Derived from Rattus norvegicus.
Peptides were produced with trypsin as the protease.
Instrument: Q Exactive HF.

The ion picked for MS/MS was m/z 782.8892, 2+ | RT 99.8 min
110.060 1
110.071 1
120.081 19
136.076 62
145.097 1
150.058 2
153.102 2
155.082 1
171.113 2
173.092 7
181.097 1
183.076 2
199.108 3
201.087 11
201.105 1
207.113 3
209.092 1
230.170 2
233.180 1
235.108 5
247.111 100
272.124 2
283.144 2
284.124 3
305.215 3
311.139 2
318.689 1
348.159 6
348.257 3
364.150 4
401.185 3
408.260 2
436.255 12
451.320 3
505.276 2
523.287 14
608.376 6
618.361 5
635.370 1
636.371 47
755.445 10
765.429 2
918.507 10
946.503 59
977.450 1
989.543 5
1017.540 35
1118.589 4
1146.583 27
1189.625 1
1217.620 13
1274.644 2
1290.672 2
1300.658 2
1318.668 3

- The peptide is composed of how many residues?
  Residues: 11.

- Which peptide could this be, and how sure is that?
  {"[+304.2071]-MSLFYAEATPM": "confident"}

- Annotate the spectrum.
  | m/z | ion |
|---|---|
| 120.081 | imm F |
| 136.076 | imm Y |
| 145.097 | internal AT-CO |
| 150.058 | y1 |
| 155.082 | internal AT-H2O |
| 171.113 | internal TP-CO |
| 173.092 | internal AT |
| 181.097 | internal TP-H2O |
| 183.076 | internal AE-H2O |
| 199.108 | internal TP |
| 201.087 | internal AE |
| 207.113 | internal YA-CO |
| 235.108 | internal YA |
| 247.111 | y2 |
| 272.124 | internal AEA |
| 283.144 | internal FY-CO |
| 305.215 | cleaved tag |
| 311.139 | internal FY |
| 348.159 | y3 |
| 364.150 | internal YAE |
| 401.185 | y4-H2O |
| 408.260 | a1 |
| 436.255 | b1 |
| 505.276 | b2-H2O |
| 523.287 | b2 |
| 608.376 | a3 |
| 618.361 | b3-H2O |
| 636.371 | b3 |
| 765.429 | b4-H2O |
| 918.507 | a5 |
| 946.503 | b5 |
| 989.543 | a6 |
| 1017.540 | b6 |
| 1118.589 | a7 |
| 1146.583 | b7 |
| 1189.625 | a8 |
| 1217.620 | b8 |
| 1290.672 | a9 |
| 1300.658 | b9-H2O |
| 1318.668 | b9 |

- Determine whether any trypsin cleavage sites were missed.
  It has none.

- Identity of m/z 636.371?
  That's b3 at m/z 636.371, in other words the first 3 residues (MSL), charge 1+.

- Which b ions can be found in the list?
  b1, b2, b3, b5, b6, b7, b8 and b9.